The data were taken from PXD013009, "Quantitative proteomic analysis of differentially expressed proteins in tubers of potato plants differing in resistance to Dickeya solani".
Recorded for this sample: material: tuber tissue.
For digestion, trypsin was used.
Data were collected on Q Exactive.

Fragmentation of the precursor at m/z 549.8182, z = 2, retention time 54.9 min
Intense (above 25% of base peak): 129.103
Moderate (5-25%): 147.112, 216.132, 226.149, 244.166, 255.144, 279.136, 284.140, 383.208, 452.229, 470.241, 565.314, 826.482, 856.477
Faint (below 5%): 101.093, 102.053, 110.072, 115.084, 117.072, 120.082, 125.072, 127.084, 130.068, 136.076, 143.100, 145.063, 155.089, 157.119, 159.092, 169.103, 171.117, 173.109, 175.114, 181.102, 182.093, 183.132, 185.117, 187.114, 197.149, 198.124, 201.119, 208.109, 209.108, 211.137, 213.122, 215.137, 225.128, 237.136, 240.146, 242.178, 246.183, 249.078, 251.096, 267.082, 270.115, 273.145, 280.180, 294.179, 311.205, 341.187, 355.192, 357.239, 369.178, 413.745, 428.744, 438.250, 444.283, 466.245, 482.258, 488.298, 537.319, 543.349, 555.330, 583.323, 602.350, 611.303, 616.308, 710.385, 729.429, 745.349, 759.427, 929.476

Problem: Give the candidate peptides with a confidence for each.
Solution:
1. GSKPWVSLPK | 0.99

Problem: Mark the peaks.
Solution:
129.10	y1-H2O
244.17	y2
826.48	y7
147.11	y1
255.14	b3-H2O
444.28	y4
543.35	y5
729.43	y6
159.09	W immonium
413.75	y7++
145.06	b2